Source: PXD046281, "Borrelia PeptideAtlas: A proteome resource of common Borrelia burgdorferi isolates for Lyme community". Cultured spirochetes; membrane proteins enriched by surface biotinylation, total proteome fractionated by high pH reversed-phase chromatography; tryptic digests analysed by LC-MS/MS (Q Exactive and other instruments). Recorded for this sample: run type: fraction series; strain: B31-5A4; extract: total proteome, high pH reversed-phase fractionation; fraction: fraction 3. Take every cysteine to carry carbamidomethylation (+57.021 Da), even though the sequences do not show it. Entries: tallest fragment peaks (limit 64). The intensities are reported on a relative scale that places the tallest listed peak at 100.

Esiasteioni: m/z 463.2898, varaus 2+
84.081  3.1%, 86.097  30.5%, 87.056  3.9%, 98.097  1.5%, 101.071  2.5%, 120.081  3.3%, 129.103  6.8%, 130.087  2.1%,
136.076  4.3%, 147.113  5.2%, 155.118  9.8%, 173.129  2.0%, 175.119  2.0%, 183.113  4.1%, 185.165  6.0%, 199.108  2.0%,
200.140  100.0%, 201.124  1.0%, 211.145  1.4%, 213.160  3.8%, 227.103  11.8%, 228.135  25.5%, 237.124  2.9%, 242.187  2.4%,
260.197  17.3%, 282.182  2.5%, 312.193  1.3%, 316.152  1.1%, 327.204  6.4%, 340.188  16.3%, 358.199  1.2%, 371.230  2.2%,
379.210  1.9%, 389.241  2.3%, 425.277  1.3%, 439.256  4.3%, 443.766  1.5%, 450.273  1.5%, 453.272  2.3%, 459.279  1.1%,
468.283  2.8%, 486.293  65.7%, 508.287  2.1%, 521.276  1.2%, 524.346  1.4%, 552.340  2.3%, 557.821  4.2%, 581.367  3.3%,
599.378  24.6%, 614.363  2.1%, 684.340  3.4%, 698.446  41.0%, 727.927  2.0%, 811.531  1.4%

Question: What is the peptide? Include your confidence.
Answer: NLLIPN(deam)LK
How sure: very strong, 99%
Not ruled out: none close

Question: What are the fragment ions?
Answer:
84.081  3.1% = imm(K-17), 86.097  30.5% = imm(L/I), 87.056  3.9% = a1, 98.097  1.5% = ?, 101.071  2.5% = ?, 120.081  3.3% = ?, 129.103  6.8% = y1-18, 130.087  2.1% = y1-17,
136.076  4.3% = ?, 147.113  5.2% = y1, 155.118  9.8% = ?, 173.129  2.0% = ?, 175.119  2.0% = ?, 183.113  4.1% = ?, 185.165  6.0% = ?, 199.108  2.0% = ?,
200.140  100.0% = a2, 201.124  1.0% = ?, 211.145  1.4% = int(IP), 213.160  3.8% = ?, 227.103  11.8% = ?, 228.135  25.5% = b2, 237.124  2.9% = ?, 242.187  2.4% = y2-18,
260.197  17.3% = y2, 282.182  2.5% = ?, 312.193  1.3% = ?, 316.152  1.1% = ?, 327.204  6.4% = ?, 340.188  16.3% = ?, 358.199  1.2% = y3-17, 371.230  2.2% = ?,
379.210  1.9% = ?, 389.241  2.3% = ?, 425.277  1.3% = ?, 439.256  4.3% = int(LIPN(deam)), 443.766  1.5% = ?, 450.273  1.5% = ?, 453.272  2.3% = ?, 459.279  1.1% = ?,
468.283  2.8% = ?, 486.293  65.7% = ?, 508.287  2.1% = ?, 521.276  1.2% = ?, 524.346  1.4% = ?, 552.340  2.3% = ?, 557.821  4.2% = ?, 581.367  3.3% = ?,
599.378  24.6% = ?, 614.363  2.1% = ?, 684.340  3.4% = ?, 698.446  41.0% = y6, 727.927  2.0% = ?, 811.531  1.4% = y7

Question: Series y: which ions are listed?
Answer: y1, y2, y6 and y7.

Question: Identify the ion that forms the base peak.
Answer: What appears at m/z 200.140 is a2, namely the first 2 residues (NL), charge 1+, minus CO.